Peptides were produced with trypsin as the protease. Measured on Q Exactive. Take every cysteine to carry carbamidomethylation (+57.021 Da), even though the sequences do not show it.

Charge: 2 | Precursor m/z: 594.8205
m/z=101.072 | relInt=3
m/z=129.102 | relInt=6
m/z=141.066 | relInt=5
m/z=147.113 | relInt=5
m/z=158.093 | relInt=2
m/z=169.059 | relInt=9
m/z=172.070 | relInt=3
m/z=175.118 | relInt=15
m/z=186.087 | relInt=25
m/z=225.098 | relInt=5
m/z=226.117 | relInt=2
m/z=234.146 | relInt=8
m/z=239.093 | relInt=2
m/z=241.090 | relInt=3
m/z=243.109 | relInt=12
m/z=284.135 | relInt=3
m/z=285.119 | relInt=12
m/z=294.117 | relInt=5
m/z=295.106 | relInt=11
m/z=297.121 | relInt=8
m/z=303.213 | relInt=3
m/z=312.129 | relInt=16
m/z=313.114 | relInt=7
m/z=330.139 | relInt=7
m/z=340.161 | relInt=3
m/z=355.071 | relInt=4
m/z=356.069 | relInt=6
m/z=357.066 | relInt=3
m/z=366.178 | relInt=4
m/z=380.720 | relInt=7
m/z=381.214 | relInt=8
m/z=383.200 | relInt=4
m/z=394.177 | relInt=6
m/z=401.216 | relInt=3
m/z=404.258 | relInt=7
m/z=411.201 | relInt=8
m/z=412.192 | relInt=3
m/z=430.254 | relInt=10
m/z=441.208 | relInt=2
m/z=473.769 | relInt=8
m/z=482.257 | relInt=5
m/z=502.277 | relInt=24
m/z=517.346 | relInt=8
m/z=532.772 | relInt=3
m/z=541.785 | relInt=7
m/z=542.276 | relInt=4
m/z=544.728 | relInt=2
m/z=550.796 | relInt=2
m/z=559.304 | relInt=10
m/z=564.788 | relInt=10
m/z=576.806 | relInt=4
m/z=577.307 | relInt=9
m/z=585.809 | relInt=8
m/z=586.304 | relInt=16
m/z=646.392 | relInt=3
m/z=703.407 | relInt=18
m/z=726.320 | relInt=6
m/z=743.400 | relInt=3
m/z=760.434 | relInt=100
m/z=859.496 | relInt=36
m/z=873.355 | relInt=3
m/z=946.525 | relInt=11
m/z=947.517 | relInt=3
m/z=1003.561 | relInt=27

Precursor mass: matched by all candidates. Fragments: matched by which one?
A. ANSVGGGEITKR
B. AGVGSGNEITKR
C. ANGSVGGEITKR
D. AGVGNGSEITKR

Candidate C.

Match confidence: near certain, 99%
Fragment assignments:
175.118  y1
303.213  y2
404.258  y3
517.346  y4
646.392  y5
703.407  y6
760.434  y7
380.720  y7 2+
859.496  y8
430.254  y8 2+
946.525  y9
473.769  y9 2+
1003.561  y10
502.277  y10 2+
559.304  y11 2+
186.087  b2
243.109  b3
330.139  b4
743.400  y7-NH3
550.796  y11-NH3 2+
169.059  b2-NH3
225.098  b3-H2O
312.129  b4-H2O
313.114  b4-NH3
411.201  b5-H2O
158.093  a2
585.809  precursor-H2O 2+
586.304  precursor-NH3 2+
172.070  NG internal